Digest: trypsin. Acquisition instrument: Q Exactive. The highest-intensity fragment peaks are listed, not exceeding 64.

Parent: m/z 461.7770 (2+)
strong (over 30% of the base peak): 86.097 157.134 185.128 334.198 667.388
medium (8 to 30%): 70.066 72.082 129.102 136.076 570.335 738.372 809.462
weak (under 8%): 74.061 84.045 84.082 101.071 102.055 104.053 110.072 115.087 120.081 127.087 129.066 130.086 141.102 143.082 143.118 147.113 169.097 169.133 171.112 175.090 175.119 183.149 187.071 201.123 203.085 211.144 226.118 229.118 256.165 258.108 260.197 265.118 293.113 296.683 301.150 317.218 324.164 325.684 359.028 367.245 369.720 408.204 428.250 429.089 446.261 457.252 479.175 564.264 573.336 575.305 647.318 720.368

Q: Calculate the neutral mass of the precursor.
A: From (m/z − 1.00728) × 2 we get 921.539 Da.

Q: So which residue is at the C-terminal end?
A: Glycine [G].

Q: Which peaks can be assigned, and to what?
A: imm. P = 70.066; imm. Q-NH3 = 84.045; imm. L/I = 86.097; imm. Q = 101.071; internal-AA-CO = 115.087; internal-AP-CO = 141.102; internal-AA = 143.082; a2 = 157.134; internal-AP = 169.097; internal-PL-CO = 183.149; b2 = 185.128; y2-NH3 = 187.071; internal-PL = 211.144; internal-PQ = 226.118; b3 = 256.165; y3 = 301.150; y6-NH3++ = 325.684; y6++ = 334.198; internal-PLR = 367.245; y7++ = 369.720; y4 = 457.252; y5 = 570.335; y6 = 667.388; y8 = 809.462

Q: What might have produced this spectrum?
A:
1. LAAPLRPQG - very high, 99%

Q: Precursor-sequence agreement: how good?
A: Calculated m/z: 461.7771; error: -0.2 ppm.